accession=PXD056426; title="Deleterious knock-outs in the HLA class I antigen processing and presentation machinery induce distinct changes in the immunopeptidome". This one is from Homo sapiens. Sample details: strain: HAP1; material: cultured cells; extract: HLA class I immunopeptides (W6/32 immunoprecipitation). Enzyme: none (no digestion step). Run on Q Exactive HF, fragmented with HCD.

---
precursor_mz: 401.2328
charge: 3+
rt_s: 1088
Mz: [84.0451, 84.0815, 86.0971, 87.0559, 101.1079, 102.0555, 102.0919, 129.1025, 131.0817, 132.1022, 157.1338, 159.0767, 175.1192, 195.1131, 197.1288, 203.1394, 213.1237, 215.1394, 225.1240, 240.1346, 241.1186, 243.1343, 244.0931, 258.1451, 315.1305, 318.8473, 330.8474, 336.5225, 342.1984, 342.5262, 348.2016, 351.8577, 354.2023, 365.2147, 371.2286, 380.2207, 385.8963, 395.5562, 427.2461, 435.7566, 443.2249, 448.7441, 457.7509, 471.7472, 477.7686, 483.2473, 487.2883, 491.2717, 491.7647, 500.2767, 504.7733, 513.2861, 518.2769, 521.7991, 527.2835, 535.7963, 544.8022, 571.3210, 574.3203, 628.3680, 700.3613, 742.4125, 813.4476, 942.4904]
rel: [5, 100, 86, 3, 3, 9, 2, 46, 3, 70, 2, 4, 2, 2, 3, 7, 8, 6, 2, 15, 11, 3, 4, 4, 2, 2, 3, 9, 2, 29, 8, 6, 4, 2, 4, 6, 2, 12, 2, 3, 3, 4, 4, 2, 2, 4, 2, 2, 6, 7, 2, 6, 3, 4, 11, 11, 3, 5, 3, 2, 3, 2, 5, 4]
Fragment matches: 84.0451 = immonium E-H2O, 84.0815 = immonium K-NH3, 86.0971 = immonium L/I, 87.0559 = immonium N, 101.1079 = a1+, 102.0555 = immonium E, 132.1022 = y1+, 203.1394 = y2+, 215.1394 = internal EL-CO, 225.1240 = internal EL-H2O, 240.1346 = b2-H2O+, 241.1186 = b2-NH3+, 243.1343 = internal EL, 244.0931 = internal NE, 258.1451 = b2+, 315.1305 = internal NEA, 354.2023 = b3-NH3+, 371.2286 = b3+, 395.5562 = precursor-NH3+++, 427.2461 = b7-NH3++, 435.7566 = b7++, 443.2249 = internal KNEA, 483.2473 = b4-NH3+, 491.2717 = b8-H2O++, 491.7647 = b8-NH3++, 500.2767 = b4+, 527.2835 = b9-NH3++, 535.7963 = b9++, 574.3203 = y5+, 628.3680 = b5+, 813.4476 = y7-H2O+
Rank 1: KELEKKNEAL (99%)
Modified residues: none | Monoisotopic mass: 1200.6714 Da | Precursor error: +4.3 ppm | Intensity explained: 68% | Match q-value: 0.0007 | Source protein: Cyclic AMP-dependent transcription factor ATF-4 (ATF4, P18848) | Protein positions: 311-320 | Species: Homo sapiens | Neutral mass: 1200.677 Da | Order taken from the database: K1-E2, K6-N7